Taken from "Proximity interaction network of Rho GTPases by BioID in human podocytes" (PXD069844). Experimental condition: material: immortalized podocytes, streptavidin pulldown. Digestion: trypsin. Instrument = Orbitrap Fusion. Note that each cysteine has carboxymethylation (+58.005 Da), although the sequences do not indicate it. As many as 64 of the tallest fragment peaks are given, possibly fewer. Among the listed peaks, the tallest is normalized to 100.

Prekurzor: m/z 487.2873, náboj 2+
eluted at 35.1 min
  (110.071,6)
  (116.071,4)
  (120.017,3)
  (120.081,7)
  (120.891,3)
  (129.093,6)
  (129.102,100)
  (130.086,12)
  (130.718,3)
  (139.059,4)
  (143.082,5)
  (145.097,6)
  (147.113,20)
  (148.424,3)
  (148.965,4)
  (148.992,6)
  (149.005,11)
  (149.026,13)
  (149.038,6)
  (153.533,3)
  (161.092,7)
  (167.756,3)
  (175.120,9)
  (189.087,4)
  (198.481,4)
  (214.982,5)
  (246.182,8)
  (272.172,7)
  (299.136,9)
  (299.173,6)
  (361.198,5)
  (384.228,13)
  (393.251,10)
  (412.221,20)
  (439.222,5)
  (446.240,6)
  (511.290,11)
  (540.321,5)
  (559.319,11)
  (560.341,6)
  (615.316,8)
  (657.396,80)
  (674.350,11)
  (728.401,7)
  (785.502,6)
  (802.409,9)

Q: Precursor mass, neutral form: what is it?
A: 972.560 Da. Working: subtract the proton mass 1.00728 from the m/z, then multiply by 2.

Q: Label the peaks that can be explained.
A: 147.113 [y1 +K], 246.182 [y2 +V], 560.341 [y5 +SNI], 657.396 [y6 +P], 785.502 [y7 +K], 393.251 [y7^2], 189.087 [b2 +ST], 615.316 [b6], 728.401 [b7 +I], 129.102 [y1-H2O], 130.086 [y1-NH3], 299.173 [b3-H2O], 161.092 [a2], 299.136 [int PSN], 412.221 [int PSNI], 511.290 [int PSNIV]

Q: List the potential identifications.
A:
1) STKPSNIVK, probability 0.99

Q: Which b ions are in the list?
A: b2, b6 and b7.

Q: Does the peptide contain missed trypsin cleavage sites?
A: It has none.

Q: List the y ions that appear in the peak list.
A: y1, y2, y5, y6 and y7.

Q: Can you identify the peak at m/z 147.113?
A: m/z 147.113, ion y1, the last residue (K), charge 1+.